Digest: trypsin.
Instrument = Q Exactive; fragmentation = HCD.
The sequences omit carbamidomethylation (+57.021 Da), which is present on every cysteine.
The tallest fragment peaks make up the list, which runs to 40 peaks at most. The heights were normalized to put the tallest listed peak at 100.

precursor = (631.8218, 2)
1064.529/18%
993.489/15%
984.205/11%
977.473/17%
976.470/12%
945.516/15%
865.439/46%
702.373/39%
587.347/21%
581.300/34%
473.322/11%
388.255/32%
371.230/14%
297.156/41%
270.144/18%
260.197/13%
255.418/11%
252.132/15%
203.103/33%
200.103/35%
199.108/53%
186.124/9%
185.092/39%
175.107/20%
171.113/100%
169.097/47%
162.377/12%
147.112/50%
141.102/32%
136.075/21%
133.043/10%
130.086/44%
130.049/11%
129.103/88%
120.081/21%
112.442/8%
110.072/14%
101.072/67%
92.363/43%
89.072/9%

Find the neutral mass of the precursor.
Subtract 1.00728 from the m/z and multiply the result by 2: 1261.629 Da.

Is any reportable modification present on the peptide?
The answer is no.

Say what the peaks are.
immonium Q 101.072 | y1-H2O 129.103 | y1-NH3 130.086 | immonium Y 136.075 | internal PA-CO 141.102 | y1 147.112 | internal PA 169.097 | a2 171.113 | b2 199.108 | internal AQ 200.103 | b3-H2O 252.132 | y2 260.197 | b3 270.144 | internal PAQ 297.156 | y3-NH3 371.230 | y3 388.255 | y10++ 581.300 | y5 587.347 | y6 702.373 | y7 865.439 | y8-NH3 976.470 | y8 993.489 | y9 1064.529

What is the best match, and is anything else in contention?
TPAQYDAQQLK (99%)

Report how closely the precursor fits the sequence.
Against the calculated m/z of 631.8224, the error is -1.0 ppm.

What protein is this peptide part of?
Annexin (LOC106585707, A0A1S3PH49), residues 106 to 116 (not unique: other genes encoding it, 3).

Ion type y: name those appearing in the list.
y1, y2, y3, y5, y6, y7, y8, y9 and y10.

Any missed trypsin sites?
None present.